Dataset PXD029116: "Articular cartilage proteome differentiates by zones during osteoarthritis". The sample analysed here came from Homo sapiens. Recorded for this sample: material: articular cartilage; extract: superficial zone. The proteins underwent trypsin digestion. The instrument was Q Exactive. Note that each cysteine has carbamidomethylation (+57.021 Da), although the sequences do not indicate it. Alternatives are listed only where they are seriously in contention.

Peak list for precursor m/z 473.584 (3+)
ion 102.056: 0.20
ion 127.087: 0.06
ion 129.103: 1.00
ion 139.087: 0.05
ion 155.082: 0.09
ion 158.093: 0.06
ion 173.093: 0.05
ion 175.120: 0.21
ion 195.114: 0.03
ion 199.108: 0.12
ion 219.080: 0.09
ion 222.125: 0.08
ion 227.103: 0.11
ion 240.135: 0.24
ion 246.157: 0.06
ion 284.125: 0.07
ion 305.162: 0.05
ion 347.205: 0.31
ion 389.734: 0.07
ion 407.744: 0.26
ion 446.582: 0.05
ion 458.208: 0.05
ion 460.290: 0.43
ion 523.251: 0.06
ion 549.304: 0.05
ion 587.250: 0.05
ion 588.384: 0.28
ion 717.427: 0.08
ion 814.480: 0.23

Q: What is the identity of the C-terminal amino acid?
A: Arginine, i.e. R.

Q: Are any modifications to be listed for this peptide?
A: Yes. Modification list: oxidation on M3.

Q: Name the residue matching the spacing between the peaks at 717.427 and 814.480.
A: Difference 97.053, in line with proline (P) (residue mass 97.053).

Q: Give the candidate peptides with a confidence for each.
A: EKM[+15.9949]AEPEKLTAR
Match confidence: 0.99

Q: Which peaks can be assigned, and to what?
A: 102.056 [a(1)], 155.082 [int. TA-H2O], 158.093 [y(1)-NH3], 173.093 [int. TA], 175.120 [y(1)], 199.108 [int. EP-CO], 219.080 [int. M[+15.9949]A], 227.103 [int. EP], 240.135 [b(2)-H2O], 246.157 [y(2)], 347.205 [y(3)], 407.744 [y(7)++], 458.208 [b(4)-H2O], 460.290 [y(4)], 587.250 [b(5)-H2O], 588.384 [y(5)], 717.427 [y(6)], 814.480 [y(7)]

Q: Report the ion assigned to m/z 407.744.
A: The signal at m/z 407.744 corresponds to y(7)++, namely the last 7 residues (PEKLTAR), charge 2+.